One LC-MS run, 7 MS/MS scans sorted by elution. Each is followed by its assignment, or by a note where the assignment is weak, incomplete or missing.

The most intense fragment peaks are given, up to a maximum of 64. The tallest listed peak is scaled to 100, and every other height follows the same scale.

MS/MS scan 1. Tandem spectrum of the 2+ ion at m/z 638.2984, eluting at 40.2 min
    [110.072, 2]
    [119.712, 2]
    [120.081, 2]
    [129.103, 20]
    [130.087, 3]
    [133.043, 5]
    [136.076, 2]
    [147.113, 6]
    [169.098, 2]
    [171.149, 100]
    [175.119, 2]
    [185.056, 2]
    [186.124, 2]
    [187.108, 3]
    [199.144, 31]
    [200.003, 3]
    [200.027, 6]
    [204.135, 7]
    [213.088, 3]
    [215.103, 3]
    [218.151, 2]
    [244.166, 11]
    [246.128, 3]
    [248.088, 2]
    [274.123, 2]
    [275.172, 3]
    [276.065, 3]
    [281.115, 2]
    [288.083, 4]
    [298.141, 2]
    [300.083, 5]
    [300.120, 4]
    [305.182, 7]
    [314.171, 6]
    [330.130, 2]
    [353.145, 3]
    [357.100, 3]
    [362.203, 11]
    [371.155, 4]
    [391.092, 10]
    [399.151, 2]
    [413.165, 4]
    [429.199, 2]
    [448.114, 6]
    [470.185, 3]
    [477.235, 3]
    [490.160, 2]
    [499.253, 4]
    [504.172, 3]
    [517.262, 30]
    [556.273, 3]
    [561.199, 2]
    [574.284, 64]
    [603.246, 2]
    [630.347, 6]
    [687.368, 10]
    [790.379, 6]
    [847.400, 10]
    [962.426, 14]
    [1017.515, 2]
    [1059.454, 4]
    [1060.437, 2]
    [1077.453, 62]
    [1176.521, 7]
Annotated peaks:
147.113 → y1 +K
218.151 → y2 +A
305.182 → y3 +S
477.235 → y4 +D[Carbamidomethyl]
574.284 → y5 +P
687.368 → y6 +L
847.400 → y7 +C[Carbamidomethyl]
962.426 → y8 +D
1077.453 → y9 +D
1176.521 → y10 +V
199.144 → b2 +VV
314.171 → b3 +D
429.199 → b4 +D
129.103 → y1-H2O
130.087 → y1-NH3
556.273 → y5-H2O
171.149 → a2
187.108 → internal VD-CO
215.103 → internal VD
246.128 → internal C[Carbamidomethyl]L-CO
274.123 → internal C[Carbamidomethyl]L
276.065 → internal DC[Carbamidomethyl]
330.130 → internal VDD
391.092 → internal DDC[Carbamidomethyl]
490.160 → internal VDDC[Carbamidomethyl]
133.043 → imm. C(cam)
Hits:
#1 VVDDC[Carbamidomethyl]LPD[Carbamidomethyl]SAK [more likely than not]

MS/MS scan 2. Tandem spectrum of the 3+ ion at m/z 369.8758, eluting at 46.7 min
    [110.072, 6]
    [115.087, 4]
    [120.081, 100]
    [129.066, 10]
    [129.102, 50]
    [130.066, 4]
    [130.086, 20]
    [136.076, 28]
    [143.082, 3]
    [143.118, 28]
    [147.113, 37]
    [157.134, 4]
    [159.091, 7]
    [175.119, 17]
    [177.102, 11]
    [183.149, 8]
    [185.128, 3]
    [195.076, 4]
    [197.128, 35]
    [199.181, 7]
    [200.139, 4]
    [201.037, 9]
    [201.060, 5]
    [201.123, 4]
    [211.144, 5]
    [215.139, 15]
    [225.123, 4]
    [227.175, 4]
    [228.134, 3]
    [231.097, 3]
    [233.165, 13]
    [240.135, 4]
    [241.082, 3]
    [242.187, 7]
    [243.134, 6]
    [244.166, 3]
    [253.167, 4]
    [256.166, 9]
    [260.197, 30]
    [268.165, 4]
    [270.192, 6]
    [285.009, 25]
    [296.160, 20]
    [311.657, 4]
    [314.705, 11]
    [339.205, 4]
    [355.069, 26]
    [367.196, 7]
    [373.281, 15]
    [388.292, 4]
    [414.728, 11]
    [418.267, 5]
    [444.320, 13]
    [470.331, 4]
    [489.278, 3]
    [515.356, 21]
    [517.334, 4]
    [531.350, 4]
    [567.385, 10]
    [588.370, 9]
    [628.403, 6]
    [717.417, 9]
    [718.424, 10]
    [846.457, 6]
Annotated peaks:
147.113 → y1 +K
260.197 → y2 +L
388.292 → y3 +K
517.334 → y4 +E
588.370 → y5 +A
717.417 → y6 +E
846.457 → y7 +E
129.102 → y1-H2O
130.086 → y1-NH3
242.187 → y2-H2O
414.728 → y7-H2O++
233.165 → a2
120.081 → imm. F
718.424 → y6 iso1
Hits:
#1 FLEEAEKLK isolated at M+1 [almost certain]

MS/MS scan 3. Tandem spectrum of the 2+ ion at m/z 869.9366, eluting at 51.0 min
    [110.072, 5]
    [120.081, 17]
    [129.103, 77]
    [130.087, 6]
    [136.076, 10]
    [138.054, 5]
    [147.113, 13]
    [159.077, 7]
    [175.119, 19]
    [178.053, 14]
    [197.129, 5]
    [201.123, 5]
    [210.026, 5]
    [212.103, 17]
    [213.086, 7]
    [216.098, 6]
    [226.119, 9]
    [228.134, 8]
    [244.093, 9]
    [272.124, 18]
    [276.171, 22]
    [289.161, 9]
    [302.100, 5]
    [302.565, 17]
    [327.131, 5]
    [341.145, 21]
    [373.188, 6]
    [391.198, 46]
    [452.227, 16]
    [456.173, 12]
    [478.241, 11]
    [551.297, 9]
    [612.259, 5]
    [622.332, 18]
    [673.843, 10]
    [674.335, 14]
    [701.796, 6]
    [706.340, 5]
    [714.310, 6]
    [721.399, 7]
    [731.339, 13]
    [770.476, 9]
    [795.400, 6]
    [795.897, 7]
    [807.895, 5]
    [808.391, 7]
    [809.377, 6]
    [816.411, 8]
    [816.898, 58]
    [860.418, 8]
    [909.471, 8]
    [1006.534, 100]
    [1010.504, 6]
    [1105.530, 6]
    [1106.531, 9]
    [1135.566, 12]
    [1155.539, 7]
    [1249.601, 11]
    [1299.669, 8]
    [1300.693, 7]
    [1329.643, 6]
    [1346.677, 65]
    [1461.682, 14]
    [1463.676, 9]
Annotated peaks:
175.119 → y1 +R
289.161 → y2 +N
452.227 → y3 +Y
551.297 → y4 +V
622.332 → y5 +A
721.399 → y6 +V
909.471 → y8 +ST
1006.534 → y9 +P
1135.566 → y10 +E
1249.601 → y11 +N
1346.677 → y12 +P
673.843 → y12++
1461.682 → y13 +D
795.400 → y14++ +K
276.171 → b2 +FK
391.198 → b3 +D
731.339 → b6 +PNE
1329.643 → y12-NH3
373.188 → b3-H2O
714.310 → b6-NH3
860.418 → precursor-NH3++
201.123 → internal TV
212.103 → internal PN
213.086 → internal DP
216.098 → internal NE-CO
244.093 → internal NE
327.131 → internal DPN
341.145 → internal PNE
456.173 → internal DPNE
120.081 → imm. F
136.076 → imm. Y
795.897 → y14++ iso1
Hits:
#1 FKDPNEPSTVAVYNR isolated at M+2 [almost certain]

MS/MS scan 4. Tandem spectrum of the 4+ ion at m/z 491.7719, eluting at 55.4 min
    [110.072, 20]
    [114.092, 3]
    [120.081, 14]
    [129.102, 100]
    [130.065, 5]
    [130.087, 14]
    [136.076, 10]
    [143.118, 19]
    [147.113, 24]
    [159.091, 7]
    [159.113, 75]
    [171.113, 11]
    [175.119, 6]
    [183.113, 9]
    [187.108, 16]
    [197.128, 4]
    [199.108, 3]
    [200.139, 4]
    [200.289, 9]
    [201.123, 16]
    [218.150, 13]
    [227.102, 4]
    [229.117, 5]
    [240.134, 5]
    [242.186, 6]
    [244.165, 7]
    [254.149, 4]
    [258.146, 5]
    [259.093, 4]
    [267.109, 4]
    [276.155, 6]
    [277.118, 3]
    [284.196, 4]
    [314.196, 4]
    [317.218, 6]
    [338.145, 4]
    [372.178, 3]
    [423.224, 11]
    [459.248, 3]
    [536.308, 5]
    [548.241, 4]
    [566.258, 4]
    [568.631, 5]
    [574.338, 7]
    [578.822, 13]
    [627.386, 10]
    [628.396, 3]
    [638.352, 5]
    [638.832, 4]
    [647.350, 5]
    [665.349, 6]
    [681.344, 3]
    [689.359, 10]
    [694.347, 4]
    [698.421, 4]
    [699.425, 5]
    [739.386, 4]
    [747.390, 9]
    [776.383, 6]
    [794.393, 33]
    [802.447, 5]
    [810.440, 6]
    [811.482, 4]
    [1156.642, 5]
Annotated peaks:
147.113 → y1 +K
218.150 → y2 +A
317.218 → y3 +V
159.113 → y3++
574.338 → y5 +AW
689.359 → y6 +D
802.447 → y7 +I
1156.642 → y10 +PEK
578.822 → y10++
647.350 → y11++ +H
747.390 → y13++ +AE
242.186 → b2 +LK
129.102 → y1-H2O
130.087 → y1-NH3
200.139 → y2-H2O
201.123 → y2-NH3
638.352 → y11-H2O++
638.832 → y11-NH3++
338.145 → internal AEH
110.072 → imm. H
159.091 → imm. W
Hits:
#1 LKEVAEHPEKIDAWVAK isolated at M+1 [almost certain]

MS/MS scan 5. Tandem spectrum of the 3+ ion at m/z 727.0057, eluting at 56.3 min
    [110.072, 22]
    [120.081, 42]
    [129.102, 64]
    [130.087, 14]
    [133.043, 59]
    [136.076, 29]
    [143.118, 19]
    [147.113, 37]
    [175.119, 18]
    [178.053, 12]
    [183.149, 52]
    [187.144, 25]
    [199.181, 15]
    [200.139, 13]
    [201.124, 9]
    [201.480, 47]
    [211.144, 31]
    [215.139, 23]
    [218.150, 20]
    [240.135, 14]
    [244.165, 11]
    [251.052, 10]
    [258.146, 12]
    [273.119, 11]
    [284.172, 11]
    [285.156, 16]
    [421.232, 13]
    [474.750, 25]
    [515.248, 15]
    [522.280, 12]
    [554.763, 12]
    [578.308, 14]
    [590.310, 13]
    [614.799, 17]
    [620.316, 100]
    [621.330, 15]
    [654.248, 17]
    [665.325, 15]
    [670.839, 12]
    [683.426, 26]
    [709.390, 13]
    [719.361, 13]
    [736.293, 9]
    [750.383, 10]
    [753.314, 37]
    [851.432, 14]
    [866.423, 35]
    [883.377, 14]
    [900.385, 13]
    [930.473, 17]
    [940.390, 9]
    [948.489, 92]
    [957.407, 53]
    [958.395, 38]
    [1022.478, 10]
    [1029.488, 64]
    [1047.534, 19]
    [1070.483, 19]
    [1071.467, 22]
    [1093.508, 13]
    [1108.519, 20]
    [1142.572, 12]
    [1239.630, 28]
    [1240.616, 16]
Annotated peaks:
147.113 → y1 +K
284.172 → y2 +H
421.232 → y3 +H
522.280 → y4 +T
750.383 → y6 +EV
851.432 → y7 +T
948.489 → y8 +P
474.750 → y8++
1108.519 → y9 +C[Carbamidomethyl]
554.763 → y9++
654.248 → b6
753.314 → b7 +V
900.385 → b8 +F
957.407 → b9 +G
1070.483 → b10 +L
129.102 → y1-H2O
130.087 → y1-NH3
930.473 → y8-H2O
736.293 → b7-NH3
940.390 → b9-NH3
665.325 → internal PTEVTH
110.072 → imm. H
120.081 → imm. F
133.043 → imm. C(cam)
Hits:
#1 NGHETDVFGLC[Carbamidomethyl]PTEVTHHK isolated at M+1 [almost certain]

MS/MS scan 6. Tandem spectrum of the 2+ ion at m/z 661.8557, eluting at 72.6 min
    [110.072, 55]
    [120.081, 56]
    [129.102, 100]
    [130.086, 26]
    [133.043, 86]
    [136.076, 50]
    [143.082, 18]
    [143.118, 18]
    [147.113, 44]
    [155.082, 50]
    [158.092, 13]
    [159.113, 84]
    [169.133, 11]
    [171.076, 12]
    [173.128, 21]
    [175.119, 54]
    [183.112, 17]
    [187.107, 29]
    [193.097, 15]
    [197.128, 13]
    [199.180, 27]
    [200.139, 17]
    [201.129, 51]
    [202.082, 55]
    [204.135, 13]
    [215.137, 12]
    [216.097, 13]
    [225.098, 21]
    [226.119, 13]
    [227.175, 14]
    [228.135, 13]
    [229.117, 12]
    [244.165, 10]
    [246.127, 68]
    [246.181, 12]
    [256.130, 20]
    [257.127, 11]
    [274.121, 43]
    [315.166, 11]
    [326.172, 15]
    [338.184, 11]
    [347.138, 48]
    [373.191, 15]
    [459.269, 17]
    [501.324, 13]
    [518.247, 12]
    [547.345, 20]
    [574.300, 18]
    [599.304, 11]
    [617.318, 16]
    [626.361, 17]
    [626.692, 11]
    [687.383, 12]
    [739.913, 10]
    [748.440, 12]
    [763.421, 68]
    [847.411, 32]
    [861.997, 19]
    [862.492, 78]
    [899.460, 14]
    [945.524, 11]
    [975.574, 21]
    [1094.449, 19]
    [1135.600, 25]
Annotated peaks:
147.113 → y1 +K
246.181 → y2 +V
547.345 → y5 +STL
763.421 → y7 +TD
862.492 → y8 +V
975.574 → y9 +L
1135.600 → y10 +C[Carbamidomethyl]
187.107 → b2 +SV
347.138 → b3 +C[Carbamidomethyl]
129.102 → y1-H2O
130.086 → y1-NH3
159.113 → a2
373.191 → internal VC[Carbamidomethyl]L
133.043 → imm. C(cam)
Hits:
#1 SVC[Carbamidomethyl]LVTDSTLVK isolated at M+1 [almost certain]

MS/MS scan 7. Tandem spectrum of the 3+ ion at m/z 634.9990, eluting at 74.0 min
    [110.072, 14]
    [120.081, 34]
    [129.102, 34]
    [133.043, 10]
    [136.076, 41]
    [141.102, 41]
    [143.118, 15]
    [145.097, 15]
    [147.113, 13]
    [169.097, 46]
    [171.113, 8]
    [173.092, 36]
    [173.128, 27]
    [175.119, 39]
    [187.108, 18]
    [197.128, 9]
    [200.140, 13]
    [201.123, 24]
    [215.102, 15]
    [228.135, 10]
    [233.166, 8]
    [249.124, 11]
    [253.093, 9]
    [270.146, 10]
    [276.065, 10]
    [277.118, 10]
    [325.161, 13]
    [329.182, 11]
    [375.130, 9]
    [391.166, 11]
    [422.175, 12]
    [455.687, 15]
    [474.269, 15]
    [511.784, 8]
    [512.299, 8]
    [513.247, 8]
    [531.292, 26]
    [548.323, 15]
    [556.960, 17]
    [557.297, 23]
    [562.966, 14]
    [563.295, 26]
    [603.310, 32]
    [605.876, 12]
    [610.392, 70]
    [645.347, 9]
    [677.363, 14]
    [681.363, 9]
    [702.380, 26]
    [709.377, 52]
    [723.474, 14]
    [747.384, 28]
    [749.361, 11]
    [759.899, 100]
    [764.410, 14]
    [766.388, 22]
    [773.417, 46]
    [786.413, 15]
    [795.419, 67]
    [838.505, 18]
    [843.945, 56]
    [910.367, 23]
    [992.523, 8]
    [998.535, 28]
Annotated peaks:
175.119 → y1 +R
548.323 → y4 +PIY
677.363 → y5 +E
531.292 → y8++ +IRD
645.347 → y10++ +VE
709.377 → y12++ +GA
759.899 → y13++ +T
795.419 → y14++ +A
843.945 → y15++ +P
562.966 → y15+++
215.102 → b2 +VD
786.413 → y14-H2O++
187.108 → a2
228.135 → internal GAV
270.146 → internal PAT
329.182 → internal TGAV
136.076 → imm. Y
563.295 → y15+++ iso1
Hits:
#1 VDPATGAVEIRDEPIYR isolated at M+2 [almost certain]

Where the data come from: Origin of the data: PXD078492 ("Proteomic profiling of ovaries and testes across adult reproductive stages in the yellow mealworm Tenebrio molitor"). Source organism: Tenebrio molitor. The study profiles the proteomes of adult yellow mealworm gonads to follow reproductive ageing. Ovaries and testes were taken from one eclosion cohort at 1, 20 and 50 days after eclosion: newly emerged adults, peak oviposition and post-peak. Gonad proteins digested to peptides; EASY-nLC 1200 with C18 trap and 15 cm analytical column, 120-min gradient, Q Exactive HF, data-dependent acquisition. Proteins were subjected to digestion with trypsin. Instrument: Q Exactive HF (fragmentation by HCD).